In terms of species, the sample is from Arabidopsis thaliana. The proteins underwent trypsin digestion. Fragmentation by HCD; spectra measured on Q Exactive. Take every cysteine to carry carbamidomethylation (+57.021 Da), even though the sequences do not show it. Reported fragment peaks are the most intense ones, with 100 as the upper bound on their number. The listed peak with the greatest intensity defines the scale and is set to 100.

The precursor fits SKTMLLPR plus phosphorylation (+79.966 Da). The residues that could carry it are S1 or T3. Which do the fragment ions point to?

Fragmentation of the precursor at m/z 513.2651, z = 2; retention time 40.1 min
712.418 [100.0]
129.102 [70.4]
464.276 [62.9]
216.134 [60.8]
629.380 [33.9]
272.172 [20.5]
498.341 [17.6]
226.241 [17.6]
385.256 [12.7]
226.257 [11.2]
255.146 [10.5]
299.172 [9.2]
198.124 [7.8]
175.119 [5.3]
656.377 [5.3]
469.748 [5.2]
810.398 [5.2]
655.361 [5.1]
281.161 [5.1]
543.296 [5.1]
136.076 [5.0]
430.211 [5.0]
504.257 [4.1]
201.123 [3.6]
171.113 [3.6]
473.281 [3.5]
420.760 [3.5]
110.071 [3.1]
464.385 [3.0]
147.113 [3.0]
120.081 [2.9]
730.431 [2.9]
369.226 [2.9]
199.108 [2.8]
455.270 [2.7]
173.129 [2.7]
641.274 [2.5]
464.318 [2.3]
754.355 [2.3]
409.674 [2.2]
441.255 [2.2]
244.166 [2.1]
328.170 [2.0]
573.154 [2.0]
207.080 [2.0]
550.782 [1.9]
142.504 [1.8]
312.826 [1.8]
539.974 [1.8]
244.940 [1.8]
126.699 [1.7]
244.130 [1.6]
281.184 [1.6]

The modification is placed on T3, which gives SKT(ph)MLLPR. What is seen for b2 at 216.134, y7^2 at 469.748 and y6 at 810.398 fits T3 and does not fit S1.

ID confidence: 0.99
Assignments: 712.418 y6-H3PO4 | 464.276 precursor-H3PO4^2 | 216.134 b2 | 629.380 y5 | 272.172 y2 | 498.341 y4 | 385.256 y3 | 255.146 y2-NH3 | 299.172 b3-H3PO4 | 198.124 b2-H2O | 175.119 y1 | 656.377 b6-H3PO4 | 469.748 y7^2 | 810.398 y6 | 543.296 b5-H3PO4 | 430.211 b4-H3PO4 | 504.257 precursor-H2O^2 | 420.760 y7-H3PO4^2 | 199.108 b2-NH3 | 455.270 internal-MLLP | 641.274 b5 | 754.355 b6